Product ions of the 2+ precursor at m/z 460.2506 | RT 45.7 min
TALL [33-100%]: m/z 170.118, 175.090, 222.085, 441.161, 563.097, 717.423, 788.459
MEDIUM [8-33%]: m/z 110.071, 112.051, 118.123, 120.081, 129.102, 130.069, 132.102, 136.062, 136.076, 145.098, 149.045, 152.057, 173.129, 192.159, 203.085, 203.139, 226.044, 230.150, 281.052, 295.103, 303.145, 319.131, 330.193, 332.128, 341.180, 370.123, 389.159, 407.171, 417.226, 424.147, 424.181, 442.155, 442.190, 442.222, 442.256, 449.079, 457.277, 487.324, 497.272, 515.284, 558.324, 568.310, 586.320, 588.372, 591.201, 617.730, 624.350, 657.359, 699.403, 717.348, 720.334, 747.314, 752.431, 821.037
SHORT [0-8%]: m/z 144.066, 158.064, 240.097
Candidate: MAETKGVAL
Confidence in the match: 99%
Mods: none | Calculated monoisotopic mass: 918.4845 Da | Error: +2.4 ppm | Share of listed intensity explained: 30% | Backbone bonds with an ion: 6 of 8 | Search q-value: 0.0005 | Protein match: Argininosuccinate lyase (ASL, P04424) | Species: Homo sapiens | Order not shown by the fragments: K5-V7
Labelled peaks: y(1) at 132.102, a(2) at 175.090, b(2) at 203.085, y(2) at 203.139, b(3) at 332.128, y(5) at 487.324, y(6) at 588.372, y(7)-18 at 699.403, y(7) at 717.423, y(8) at 788.459

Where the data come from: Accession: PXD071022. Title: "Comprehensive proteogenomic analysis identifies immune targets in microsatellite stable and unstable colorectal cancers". Organism(s): Homo sapiens. The sample: material: primary tumor tissue (rectum); clinical group: rectum adenocarcinoma; extract: HLA class I peptides (W6/32 immunoprecipitation). The peptides were not produced by a protease digestion step. Instrument | Orbitrap Ascend.